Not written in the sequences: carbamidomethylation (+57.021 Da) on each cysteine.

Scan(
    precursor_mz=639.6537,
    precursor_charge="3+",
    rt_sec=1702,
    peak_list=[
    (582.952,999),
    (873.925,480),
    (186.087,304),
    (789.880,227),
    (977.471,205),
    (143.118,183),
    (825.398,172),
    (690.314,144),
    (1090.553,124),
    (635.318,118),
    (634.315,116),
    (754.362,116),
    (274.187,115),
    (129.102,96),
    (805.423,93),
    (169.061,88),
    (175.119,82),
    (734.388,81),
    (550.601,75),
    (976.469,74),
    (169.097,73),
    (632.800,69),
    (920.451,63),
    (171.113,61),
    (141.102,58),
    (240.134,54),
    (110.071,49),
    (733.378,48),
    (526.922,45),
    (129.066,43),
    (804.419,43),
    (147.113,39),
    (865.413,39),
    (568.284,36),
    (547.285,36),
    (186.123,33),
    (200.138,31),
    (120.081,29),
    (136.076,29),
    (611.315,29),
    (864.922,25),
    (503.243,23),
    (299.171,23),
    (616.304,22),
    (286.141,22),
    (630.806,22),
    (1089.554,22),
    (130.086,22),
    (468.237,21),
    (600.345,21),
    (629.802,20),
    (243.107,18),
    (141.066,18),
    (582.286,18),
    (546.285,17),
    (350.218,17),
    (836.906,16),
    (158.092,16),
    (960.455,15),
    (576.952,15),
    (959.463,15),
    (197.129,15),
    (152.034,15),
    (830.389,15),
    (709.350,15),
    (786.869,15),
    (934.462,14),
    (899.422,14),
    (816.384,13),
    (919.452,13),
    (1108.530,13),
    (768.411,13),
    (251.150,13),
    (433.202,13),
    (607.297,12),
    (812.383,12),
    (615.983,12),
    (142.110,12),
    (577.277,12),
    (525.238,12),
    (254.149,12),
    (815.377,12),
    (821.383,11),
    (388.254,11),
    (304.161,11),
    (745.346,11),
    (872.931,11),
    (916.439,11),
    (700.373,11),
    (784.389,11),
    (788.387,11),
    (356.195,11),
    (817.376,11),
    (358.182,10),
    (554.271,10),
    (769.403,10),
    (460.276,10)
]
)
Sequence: AVPAAKDEAESMSGLRER
Posterior probability: 99%
Also possible: n/a
Chemical formula: C78H133N25O29S
Calculated mass: 1915.9422 Da
Error: -1.5 ppm
Backbone bonds with an ion: 10 of 17
Protein match: Myosin phosphatase Rho-interacting protein (Mprip, Q5SWZ5)
Stretches of unproven order: A1-V2, A9-E10, S11-R16
Annotated peaks:
  175.119 y1
  304.161 y2
  468.237 y8^2
  568.284 y10^2
  632.800 y11^2
  690.314 y12^2
  754.362 y13^2
  789.880 y14^2
  825.398 y15^2
  550.601 y15^3
  873.925 y16^2
  582.952 y16^3
  171.113 b2
  158.092 y1-17
  700.373 y6-17
  864.922 y16-18^2
  865.413 y16-17^2
  143.118 a2
  240.134 int PAA

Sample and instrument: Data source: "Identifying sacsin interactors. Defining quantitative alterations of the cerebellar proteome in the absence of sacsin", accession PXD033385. The study covers Homo sapiens and Mus musculus. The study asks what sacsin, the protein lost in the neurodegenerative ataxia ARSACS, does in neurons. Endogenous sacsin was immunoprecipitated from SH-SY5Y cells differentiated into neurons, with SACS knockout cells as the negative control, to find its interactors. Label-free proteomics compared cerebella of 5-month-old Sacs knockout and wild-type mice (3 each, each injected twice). The sample: strain: C57BL/6; material: cerebellum; genotype: wild type; extract: whole tissue lysate (8 M urea); method: Orbitrap Exploris 480. Digestion was done with trypsin. Ion dissociation was performed by HCD.